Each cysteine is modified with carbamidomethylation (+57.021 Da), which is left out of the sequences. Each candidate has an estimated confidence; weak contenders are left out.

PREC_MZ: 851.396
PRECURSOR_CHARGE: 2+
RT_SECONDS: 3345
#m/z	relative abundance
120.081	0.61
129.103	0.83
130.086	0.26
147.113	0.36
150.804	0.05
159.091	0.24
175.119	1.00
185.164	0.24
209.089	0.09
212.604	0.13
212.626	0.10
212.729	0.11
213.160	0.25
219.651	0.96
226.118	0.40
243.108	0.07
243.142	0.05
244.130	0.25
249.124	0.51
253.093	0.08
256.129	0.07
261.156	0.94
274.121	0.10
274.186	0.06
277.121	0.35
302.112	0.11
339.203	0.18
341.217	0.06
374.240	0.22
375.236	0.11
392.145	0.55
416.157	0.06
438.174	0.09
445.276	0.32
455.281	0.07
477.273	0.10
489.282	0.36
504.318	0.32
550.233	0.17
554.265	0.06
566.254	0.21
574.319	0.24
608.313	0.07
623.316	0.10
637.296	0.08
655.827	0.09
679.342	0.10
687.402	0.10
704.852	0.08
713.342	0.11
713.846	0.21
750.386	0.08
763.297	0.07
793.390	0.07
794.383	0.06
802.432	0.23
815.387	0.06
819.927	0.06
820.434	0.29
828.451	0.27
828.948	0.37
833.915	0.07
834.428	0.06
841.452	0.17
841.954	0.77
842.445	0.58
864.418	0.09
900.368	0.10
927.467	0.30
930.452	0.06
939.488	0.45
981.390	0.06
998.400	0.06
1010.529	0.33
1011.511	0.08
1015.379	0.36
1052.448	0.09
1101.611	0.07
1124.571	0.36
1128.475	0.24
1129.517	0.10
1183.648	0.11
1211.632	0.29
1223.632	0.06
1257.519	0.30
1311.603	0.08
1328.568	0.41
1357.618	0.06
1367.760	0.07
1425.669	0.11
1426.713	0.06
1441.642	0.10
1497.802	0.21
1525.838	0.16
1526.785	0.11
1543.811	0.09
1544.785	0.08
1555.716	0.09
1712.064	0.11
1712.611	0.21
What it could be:
- FEDWNAHDIEALNK (prob. 0.99)
Formula: C76H108N20O25 | Calculated mass: 1700.7794 Da | Bonds covered: 12 of 13 | Measured neutral mass: 1700.777 Da | Order not fixed by the main ion series: F1-E2
Assignments: 120.081 (immonium F), 129.103 (y1-H2O), 130.086 (y1-NH3), 147.113 (y1), 159.091 (immonium W), 244.130 (y2-NH3), 249.124 (a2), 261.156 (y2), 277.121 (b2), 374.240 (y3), 392.145 (b3), 416.157 (int(DWN)), 438.174 (int(NAHD)), 445.276 (y4), 574.319 (y5), 655.827 (y11++), 687.402 (y6), 713.342 (y12++), 763.297 (b6), 802.432 (y7), 900.368 (b7), 939.488 (y8), 1010.529 (y9), 1124.571 (y10), 1128.475 (b9), 1257.519 (b10), 1328.568 (b11), 1425.669 (y12), 1441.642 (b12)

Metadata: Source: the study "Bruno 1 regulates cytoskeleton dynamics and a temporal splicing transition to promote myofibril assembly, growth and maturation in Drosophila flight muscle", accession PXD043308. Sample source (organism): Drosophila melanogaster. The sample: material: flight muscle. Peptides were produced with trypsin as the protease. Precursors were fragmented using HCD; instrument: Q Exactive HF.